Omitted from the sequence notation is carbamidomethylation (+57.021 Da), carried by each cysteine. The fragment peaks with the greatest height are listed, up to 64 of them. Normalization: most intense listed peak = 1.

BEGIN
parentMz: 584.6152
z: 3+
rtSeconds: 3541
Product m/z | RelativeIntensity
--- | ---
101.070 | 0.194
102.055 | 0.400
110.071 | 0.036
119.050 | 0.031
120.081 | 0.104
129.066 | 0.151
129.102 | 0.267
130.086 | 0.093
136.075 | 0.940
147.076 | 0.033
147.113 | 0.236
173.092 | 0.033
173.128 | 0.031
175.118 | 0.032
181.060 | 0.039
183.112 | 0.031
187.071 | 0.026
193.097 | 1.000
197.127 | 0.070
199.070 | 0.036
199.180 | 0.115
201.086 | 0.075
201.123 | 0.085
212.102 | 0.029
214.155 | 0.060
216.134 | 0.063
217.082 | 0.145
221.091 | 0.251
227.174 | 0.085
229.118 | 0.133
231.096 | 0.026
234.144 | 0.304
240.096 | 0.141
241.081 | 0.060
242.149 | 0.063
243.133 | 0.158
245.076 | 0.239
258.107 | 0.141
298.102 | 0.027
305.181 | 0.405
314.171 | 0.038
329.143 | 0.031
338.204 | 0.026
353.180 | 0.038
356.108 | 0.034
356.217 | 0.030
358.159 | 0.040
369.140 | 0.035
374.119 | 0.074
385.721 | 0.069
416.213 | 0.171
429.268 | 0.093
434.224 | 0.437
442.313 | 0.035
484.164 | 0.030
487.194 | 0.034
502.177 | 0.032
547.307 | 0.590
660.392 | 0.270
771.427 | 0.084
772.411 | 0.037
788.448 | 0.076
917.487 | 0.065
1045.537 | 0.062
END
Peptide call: GYIDEEGAEQIIEASK
How sure: high, 99%
Other candidates: none close
PTMs: none; Molecular formula: C75H118N18O30; Theoretical neutral mass: 1750.8261 Da; Error: -1.3 ppm; Matched intensity: 90%; Bonds covered: 10 of 15; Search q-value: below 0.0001; From protein: Glutaconyl-CoA decarboxylase subunit alpha (HMPREF9195_01433, A0AA87TER5); Position in protein: 228-243; Residues the ladder does not order: G1-Y2, I3-E6, G7-A8
Peak annotations:
101.07	Q immonium
102.06	E immonium
129.07	internal GA
129.10	y1-H2O
130.09	y1-NH3
136.08	Y immonium
147.11	y1
173.09	internal AE-CO
187.07	internal EG
193.10	a2
199.18	internal II-CO
201.09	internal AE
201.12	internal ID-CO
214.16	internal QI-CO
216.13	y2-H2O
217.08	internal DE-CO
221.09	b2
227.17	internal II
229.12	internal ID
234.14	y2
240.10	internal EQ-H2O
242.15	internal QI
243.13	internal IE
245.08	internal DE
258.11	internal EQ
305.18	y3
314.17	internal IEA
329.14	internal AEQ
338.20	internal IIE-H2O
356.11	internal DEE-H2O
356.22	internal IIE
358.16	internal IDE
374.12	internal DEE
385.72	y7-H2O(2+)
416.21	y4-H2O
434.22	y4
547.31	y5
660.39	y6
771.43	y7-NH3
788.45	y7
917.49	y8
1045.54	y10

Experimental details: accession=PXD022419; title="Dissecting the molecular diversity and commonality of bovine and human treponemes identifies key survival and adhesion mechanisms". Conditions of this sample: material: cell pellet. Proteolytic enzyme: trypsin. The instrument used was Q Exactive.